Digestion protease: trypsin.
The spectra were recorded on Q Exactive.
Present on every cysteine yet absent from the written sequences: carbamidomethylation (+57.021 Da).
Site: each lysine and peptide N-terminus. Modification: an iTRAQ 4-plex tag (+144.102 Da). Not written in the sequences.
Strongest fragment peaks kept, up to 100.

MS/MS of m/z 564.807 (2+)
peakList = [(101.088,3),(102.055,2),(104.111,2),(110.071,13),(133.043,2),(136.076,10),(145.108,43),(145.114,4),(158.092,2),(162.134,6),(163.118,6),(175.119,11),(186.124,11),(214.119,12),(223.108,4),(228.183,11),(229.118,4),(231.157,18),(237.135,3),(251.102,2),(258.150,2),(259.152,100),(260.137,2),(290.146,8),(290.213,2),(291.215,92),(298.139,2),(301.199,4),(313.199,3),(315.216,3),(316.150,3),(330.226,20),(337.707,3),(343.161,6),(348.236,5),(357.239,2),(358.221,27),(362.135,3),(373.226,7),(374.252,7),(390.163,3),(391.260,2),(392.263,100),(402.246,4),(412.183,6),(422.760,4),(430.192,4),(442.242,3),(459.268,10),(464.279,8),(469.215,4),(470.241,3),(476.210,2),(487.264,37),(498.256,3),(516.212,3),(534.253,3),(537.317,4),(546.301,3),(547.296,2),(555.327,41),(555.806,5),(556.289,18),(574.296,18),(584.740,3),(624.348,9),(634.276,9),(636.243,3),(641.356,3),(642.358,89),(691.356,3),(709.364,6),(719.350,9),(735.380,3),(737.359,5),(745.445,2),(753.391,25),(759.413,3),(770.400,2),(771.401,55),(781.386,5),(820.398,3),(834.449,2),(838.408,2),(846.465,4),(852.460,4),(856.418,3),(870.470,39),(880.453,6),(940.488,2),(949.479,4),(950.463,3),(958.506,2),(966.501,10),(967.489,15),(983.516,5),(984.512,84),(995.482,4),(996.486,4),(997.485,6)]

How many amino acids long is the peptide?
It contains 7 residues.

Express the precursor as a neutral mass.
M = (m/z − 1.00728) × 2 = 1127.599 Da.

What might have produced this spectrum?
1. NVESYTK, 0.99

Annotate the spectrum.
y1+ +K = 291.215, y2+ +T = 392.263, y3+ +Y = 555.327, y4+ +S = 642.358, y5+ +E = 771.401, y6+ +V = 870.470, b1+ +N = 259.152, b2+ +V = 358.221, b3+ +E = 487.264, b4+ +S = 574.296, b5+ +Y = 737.359, b6+ +T = 838.408, y2-H2O+ = 374.252, y3-H2O+ = 537.317, y4-H2O+ = 624.348, y5-H2O+ = 753.391, y6-H2O+ = 852.460, b3-NH3+ = 470.241, b5-H2O+ = 719.350, b6-H2O+ = 820.398, a1+ = 231.157, a2+ = 330.226, a3+ = 459.268, a4+ = 546.301, a5+ = 709.364, prec-H2O++ = 555.806, int(SY-CO) = 223.108, int(VE) = 229.118, int(SY) = 251.102, int(VES-H2O) = 298.139, int(VES) = 316.150, immonium E = 102.055, immonium Y = 136.076, tag ion = 145.108